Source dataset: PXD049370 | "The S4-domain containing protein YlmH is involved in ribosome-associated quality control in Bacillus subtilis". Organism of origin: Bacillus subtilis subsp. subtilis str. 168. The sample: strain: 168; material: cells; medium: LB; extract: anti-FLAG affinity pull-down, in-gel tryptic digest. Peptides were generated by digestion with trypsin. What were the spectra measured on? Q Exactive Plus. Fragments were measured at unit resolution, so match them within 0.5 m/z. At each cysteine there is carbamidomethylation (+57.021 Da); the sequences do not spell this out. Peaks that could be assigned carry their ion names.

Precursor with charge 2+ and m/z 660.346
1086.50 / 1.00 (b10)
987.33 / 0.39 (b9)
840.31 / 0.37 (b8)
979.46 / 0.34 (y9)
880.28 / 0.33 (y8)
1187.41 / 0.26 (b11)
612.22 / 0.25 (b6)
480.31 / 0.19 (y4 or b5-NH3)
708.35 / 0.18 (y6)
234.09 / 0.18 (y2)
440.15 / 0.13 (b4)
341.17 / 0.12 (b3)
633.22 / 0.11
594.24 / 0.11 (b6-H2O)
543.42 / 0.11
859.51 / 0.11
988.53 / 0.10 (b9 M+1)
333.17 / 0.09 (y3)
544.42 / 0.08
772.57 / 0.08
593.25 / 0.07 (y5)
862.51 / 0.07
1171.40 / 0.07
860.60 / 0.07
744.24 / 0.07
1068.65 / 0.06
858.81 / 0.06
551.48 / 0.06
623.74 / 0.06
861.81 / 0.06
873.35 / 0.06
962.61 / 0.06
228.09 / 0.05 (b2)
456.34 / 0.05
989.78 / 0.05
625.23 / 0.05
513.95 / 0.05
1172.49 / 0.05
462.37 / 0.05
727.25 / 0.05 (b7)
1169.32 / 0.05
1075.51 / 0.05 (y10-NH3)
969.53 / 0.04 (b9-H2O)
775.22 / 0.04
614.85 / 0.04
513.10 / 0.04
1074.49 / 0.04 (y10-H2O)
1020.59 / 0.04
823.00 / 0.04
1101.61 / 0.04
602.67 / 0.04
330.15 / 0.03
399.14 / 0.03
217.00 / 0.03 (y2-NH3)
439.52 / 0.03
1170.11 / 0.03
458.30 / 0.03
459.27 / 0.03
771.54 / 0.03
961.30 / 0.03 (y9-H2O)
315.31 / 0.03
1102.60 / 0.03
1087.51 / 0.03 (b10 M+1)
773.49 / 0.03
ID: VQLVGDDLFVTN (99%)
Modifications: none
Formula: C59H94N14O20
Backbone bonds with an ion: 9 of 11
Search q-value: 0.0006
From protein: Enolase (eno, P37869)
Location: 309-320